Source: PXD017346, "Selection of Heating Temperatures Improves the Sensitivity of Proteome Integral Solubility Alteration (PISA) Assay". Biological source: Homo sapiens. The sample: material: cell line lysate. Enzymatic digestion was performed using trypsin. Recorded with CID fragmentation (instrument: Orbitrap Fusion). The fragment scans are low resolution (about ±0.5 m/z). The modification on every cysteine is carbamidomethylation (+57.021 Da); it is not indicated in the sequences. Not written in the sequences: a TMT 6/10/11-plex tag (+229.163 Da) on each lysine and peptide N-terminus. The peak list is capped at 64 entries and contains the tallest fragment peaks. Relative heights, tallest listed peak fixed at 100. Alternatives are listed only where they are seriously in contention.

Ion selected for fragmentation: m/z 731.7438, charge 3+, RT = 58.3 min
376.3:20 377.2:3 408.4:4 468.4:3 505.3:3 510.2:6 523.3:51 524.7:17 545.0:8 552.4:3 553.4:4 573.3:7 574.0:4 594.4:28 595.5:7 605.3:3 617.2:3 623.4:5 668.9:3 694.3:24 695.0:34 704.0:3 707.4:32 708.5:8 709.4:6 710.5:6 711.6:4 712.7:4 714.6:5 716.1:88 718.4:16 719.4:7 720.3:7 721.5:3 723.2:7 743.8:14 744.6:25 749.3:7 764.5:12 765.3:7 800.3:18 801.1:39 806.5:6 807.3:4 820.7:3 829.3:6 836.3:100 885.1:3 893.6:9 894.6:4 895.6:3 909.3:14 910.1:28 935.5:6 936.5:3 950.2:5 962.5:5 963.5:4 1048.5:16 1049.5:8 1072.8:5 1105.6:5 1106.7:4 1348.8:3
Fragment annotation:
376.3: y1
523.3: y2
594.4: y3
707.4: y4
806.5: y5
573.3: y9^2
749.3: b5
935.5: b6
1048.5: b7
524.7: b7^2
1105.6: b8
553.4: b8^2
694.3: b11^2
743.8: b12^2
800.3: b13^2
836.3: b14^2
505.3: y2-H2O
909.3: y15^2 or b15^2
595.5: y3 isotope
708.5: y4 isotope
936.5: b6 isotope
1049.5: b7 isotope
1106.7: b8 isotope
Rank 1: M(+15.99)DGSIWLGPNAVLAFK, 99%
Theoretical neutral mass: 2192.2069 Da
Precursor error: +1.2 ppm
Matched intensity: 50%
Cleavages seen: 9 of 15
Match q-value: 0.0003
Organism: Homo sapiens
Residues the ladder does not order: M1-I5, P9-A11